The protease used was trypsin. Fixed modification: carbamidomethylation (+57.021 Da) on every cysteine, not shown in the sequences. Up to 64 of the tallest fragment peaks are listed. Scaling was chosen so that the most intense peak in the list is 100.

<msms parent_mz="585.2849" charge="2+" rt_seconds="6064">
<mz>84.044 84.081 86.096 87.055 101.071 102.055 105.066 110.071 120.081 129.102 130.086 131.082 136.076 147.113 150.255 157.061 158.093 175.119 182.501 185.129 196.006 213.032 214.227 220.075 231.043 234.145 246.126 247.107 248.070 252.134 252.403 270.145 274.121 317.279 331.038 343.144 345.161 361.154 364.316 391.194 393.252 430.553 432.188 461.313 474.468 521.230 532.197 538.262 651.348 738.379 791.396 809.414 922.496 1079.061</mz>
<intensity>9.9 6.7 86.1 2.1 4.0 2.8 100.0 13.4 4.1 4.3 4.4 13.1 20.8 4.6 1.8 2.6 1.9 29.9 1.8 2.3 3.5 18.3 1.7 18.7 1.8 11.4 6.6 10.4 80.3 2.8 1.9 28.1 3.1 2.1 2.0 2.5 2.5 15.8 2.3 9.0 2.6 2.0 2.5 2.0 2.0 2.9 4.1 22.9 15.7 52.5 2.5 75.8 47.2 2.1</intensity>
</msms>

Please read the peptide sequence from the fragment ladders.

With m/z 585.2849 and charge 2+, the precursor has a neutral mass of 1168.555 Da.

y series, C-terminal end first, starting from the mass of water plus a proton (19.018):
y1 175.119: +156.101 = R
y3 391.194: +216.075 = perhaps D + T, or E + S (order unknown)
y4 538.262: +147.068 = F
y5 651.348: +113.086 = L/I
y6 738.379: +87.031 = S
y7 809.414: +71.035 = A
y8 922.496: +113.082 = L/I
From the last y ion to the whole peptide (MH+): 247.07 = perhaps C(+57.02) + S (order unknown)

b ladder (N-terminus first), start = proton (1.007):
b2 248.070: +247.063 = perhaps C(+57.02) + S (order unknown)
b3 361.154: +113.084 = L/I
b4 432.188: +71.034 = A

The steps fix [247.063]LASLF[216.075]R, where a mass stands for residues that they leave open. L = Leu or Ile.

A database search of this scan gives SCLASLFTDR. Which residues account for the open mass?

247.063 = SC[Carbamidomethyl] (calculated 247.063)
216.075 = TD (calculated 216.075)
Calculated mass 1168.555 Da; observed 1168.555 Da.

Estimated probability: 0.99
Peaks accounted for: 175.119 y1 | 391.194 y3 | 538.262 y4 | 651.348 y5 | 738.379 y6 | 809.414 y7 | 922.496 y8 | 248.070 b2 | 361.154 b3 | 432.188 b4 | 158.093 y1-NH3 | 521.230 y4-NH3 | 343.144 b3-H2O | 220.075 a2 | 185.129 internal LA | 246.126 internal CL-CO | 274.121 internal CL | 345.161 internal CLA | 86.096 Imm-L/I | 120.081 Imm-F